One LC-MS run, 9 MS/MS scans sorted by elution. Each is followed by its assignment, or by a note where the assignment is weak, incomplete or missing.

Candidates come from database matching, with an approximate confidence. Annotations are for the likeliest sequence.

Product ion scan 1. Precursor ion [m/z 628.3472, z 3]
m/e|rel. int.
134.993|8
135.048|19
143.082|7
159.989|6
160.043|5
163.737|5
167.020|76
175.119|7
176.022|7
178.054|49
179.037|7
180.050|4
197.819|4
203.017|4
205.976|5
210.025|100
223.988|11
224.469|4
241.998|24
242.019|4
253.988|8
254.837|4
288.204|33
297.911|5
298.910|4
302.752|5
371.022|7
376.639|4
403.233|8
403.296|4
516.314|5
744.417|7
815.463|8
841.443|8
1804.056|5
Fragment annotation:
175.119: y1
288.204: y2
403.233: y3
516.314: y4
815.463: y7
143.082: b2
841.443: b9
Possible sequences:
1. AAEKLAAEGVQAEVIN[Deamidated]LR: 0.90
Molecular formula: C81H139N23O28 | Precursor error: +2.0 ppm | Precursor neutral mass: 1882.020 Da

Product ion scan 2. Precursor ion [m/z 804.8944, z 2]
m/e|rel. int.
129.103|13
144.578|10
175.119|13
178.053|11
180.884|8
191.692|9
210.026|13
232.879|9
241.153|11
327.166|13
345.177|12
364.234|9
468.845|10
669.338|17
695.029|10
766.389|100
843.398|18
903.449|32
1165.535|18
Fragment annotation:
175.119: y1
669.338: y5
766.389: y6
903.449: y7
1165.535: y9
345.177: b4
843.398: b8
327.166: b4-18
Possible sequences:
1. VSTGVFDHPPFSYR: 0.90
Molecular formula: C75H105N19O21 | Precursor error: +0.6 ppm | Precursor neutral mass: 1607.774 Da

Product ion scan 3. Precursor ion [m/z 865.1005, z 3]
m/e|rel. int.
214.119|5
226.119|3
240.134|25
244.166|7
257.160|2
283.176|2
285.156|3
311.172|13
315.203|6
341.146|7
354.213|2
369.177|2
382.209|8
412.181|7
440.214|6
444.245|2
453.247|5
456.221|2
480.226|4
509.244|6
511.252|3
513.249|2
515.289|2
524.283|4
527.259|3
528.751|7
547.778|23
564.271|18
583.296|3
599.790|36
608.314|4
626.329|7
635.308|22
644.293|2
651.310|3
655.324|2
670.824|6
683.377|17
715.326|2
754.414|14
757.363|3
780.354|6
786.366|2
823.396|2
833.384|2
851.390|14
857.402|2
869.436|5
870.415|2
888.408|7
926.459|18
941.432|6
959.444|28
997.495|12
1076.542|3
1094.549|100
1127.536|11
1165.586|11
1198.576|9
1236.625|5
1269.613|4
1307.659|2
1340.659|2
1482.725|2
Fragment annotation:
244.166: y2
315.203: y3
444.245: y4
683.377: y7
754.414: y8
869.436: y9
926.459: y10
997.495: y11
1094.549: y12
547.778: y12(2+)
1165.586: y13
583.296: y13(2+)
1236.625: y14
1307.659: y15
285.156: b4
456.221: b7
527.259: b8
626.329: b9
757.363: b10
888.408: b11
959.444: b12
1076.542: y12-18
509.244: b8-18
608.314: b9-18
941.432: b12-18
257.160: a4
214.119: int. AAA
226.119: int. PAG
240.134: int. AAP
311.172: int. AAAP
341.146: int. PAGD
369.177: int. PAAE
412.181: int. PAGDA
440.214: int. PAAEA
Possible sequences:
1. GLGGGGGAVMMAP[Oxidation]AAAAAAPAGDAPAAEAPK as its M+1 isotope: 0.85
Molecular formula: C109H178N32O37S2 | Precursor neutral mass: 2592.280 Da (M+1 peak)

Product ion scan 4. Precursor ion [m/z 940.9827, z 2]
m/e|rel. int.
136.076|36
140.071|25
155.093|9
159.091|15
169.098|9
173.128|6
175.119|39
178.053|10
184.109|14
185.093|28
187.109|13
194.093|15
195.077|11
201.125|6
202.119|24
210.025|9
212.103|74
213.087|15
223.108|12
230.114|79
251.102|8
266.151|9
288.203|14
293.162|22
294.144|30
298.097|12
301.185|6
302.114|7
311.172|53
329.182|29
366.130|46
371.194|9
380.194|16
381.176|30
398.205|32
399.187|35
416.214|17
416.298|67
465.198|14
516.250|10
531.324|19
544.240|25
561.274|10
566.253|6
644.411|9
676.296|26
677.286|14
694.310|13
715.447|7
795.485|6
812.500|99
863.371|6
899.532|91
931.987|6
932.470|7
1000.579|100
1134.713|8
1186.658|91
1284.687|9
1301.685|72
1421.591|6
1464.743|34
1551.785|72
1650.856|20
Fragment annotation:
175.119: y1
288.203: y2
416.298: y3
531.324: y4
644.411: y5
715.447: y6
812.500: y7
899.532: y8
1000.579: y9
1186.658: y10
1301.685: y11
1464.743: y12
1551.785: y13
1650.856: y14
230.114: b2
329.182: b3
416.214: b4
694.310: b6
212.103: b2-18
213.087: b2-17
311.172: b3-18
398.205: b4-18
399.187: b4-17
676.296: b6-18
677.286: b6-17
202.119: a2
301.185: a3
169.098: int. PA
173.128: int. TV-28
185.093: int. SP
187.109: int. VS
201.125: int. TV
223.108: int. SY-28
251.102: int. SY
302.114: int. DW
366.130: int. SYD
465.198: int. VSYD
136.076: imm. Y
159.091: imm. W
Possible sequences:
1. QTVSYDWTSPALDKLR as its M+1 isotope: 0.99
Molecular formula: C84H130N22O27 | Precursor neutral mass: 1879.951 Da (M+1 peak)

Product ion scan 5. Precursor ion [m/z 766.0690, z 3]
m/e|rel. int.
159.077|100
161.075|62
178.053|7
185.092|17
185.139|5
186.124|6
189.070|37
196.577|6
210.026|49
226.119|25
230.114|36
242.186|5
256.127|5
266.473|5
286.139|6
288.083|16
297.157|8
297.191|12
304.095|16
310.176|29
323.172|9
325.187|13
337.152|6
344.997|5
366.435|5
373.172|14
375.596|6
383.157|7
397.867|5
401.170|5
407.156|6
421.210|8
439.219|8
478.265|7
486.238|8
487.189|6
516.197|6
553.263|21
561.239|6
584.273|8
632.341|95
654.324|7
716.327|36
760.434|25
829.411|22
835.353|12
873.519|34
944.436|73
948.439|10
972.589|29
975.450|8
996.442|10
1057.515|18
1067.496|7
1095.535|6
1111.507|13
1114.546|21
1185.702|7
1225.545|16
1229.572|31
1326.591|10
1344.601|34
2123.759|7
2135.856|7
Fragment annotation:
310.176: y2
478.265: y4
632.341: y6
760.434: y7
873.519: y8
972.589: y9
1185.702: y11
159.077: b2
230.114: b3
835.353: b10
948.439: b11
1111.507: b12
1225.545: b13
226.119: int. APG
297.157: int. AAPG
323.172: int. PGPA
325.187: int. PGAV
486.238: int. PGPAY
Possible sequences:
1. SAAPGAVSGDIYNVVLKPGPAYK plus a sodium ion in place of a proton (+21.982 Da), site not determined: 0.90
Precursor neutral mass: 2295.185 Da

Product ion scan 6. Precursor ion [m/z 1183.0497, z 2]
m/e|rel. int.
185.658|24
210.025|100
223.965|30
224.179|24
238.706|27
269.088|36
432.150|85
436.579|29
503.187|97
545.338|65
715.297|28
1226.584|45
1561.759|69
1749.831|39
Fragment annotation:
545.338: y5
1226.584: y11
1561.759: y14
1749.831: y16
269.088: b3
432.150: b4
503.187: b5
Possible sequences:
1. N[Ammonia-loss]NGYAISTPTHSQYMGDGILSR: 0.20
2. NN[Ammonia-loss]GYAISTPTHSQYMGDGILSR: 0.20
The site of the modification is ambiguous.
Precursor neutral mass: 2364.085 Da

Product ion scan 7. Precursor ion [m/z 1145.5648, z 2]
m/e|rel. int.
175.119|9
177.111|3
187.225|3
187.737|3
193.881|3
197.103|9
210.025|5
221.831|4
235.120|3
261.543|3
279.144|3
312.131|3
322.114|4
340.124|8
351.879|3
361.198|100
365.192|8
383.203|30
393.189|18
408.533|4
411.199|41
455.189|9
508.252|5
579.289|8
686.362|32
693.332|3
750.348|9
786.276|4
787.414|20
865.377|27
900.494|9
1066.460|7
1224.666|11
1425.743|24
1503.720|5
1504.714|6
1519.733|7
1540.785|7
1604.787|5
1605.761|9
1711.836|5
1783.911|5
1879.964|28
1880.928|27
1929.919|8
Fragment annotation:
175.119: y1
361.198: y2
686.362: y5
787.414: y6
900.494: y7
1224.666: y10
1425.743: y13
1540.785: y14
1711.836: y17
1879.964: y19
411.199: b4
508.252: b5
579.289: b6
693.332: b8
750.348: b9
865.377: b10
1066.460: b13
1503.720: b17
1604.787: b18
1929.919: b21
393.189: b4-18
383.203: a4
235.120: int. HP
312.131: int. SSH
455.189: int. PAGGGN[Deamidated]
1504.714: b17 13C
Possible sequences:
1. VSSHPAGGGN[Deamidated]GGSPNLLTPLDWR: 0.99
Molecular formula: C99H152N30O33 | Precursor error: +0.5 ppm | Precursor neutral mass: 2289.115 Da

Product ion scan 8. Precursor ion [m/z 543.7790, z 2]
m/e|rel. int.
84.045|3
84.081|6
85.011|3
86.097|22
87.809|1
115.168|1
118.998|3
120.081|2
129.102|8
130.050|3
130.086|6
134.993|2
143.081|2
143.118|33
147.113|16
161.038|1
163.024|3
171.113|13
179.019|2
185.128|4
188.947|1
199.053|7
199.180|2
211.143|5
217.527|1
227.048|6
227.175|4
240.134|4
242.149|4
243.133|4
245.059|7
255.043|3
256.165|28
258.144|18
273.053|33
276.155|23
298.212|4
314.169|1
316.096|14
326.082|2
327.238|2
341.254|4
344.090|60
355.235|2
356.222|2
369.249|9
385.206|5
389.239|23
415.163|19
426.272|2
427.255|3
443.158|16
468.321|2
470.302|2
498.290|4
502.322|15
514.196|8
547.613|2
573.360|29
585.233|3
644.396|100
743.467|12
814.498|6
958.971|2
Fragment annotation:
147.113: y1
276.155: y2
389.239: y3
502.322: y4
573.360: y5
644.396: y6
743.467: y7
814.498: y8
273.053: b2
344.090: b3
443.158: b4
514.196: b5
585.233: b6
129.102: y1-18
130.086: y1-17
258.144: y2-18
255.043: b2-18
326.082: b3-18
245.059: a2
316.096: a3
415.163: a4
143.081: int. AA
143.118: int. AV-28
171.113: int. AV
185.128: int. AL
199.180: int. LL-28
227.175: int. LL
242.149: int. AVA
243.133: int. LE
256.165: int. AAL
298.212: int. ALL
355.235: int. VAAL
369.249: int. AALL
427.255: int. ALLE
84.045: imm. E-18
84.081: imm. K-17
86.097: imm. L/I
Possible sequences:
1. C[Pyro-carbamidomethyl]EAVAALLEK: 0.75
Precursor neutral mass: 1085.543 Da

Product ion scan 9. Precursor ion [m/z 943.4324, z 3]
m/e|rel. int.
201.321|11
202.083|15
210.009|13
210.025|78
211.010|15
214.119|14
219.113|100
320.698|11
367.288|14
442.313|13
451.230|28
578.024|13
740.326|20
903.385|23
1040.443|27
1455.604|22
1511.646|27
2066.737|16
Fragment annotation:
451.230: y3
740.326: y6
903.385: y7
1040.443: y8
1511.646: y12
219.113: b2
Possible sequences:
1. FAIN[Deamidated]SGELAGLGWGPMWHYSSDFER: 0.85
2. FAINSGELAGLGWGPMWHYSSDFER as its M+1 isotope: 0.05
Either deamidation, or the instrument picked a heavier isotope.
Molecular formula: C130H178N32O38S | Precursor error: +1.9 ppm | Precursor neutral mass: 2827.275 Da

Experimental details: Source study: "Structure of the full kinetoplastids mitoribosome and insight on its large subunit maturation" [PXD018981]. Species in the dataset: Leishmania tarentolae and Trypanosoma cruzi cruzi. Peptides were generated by digestion with trypsin. Measured on Q Exactive.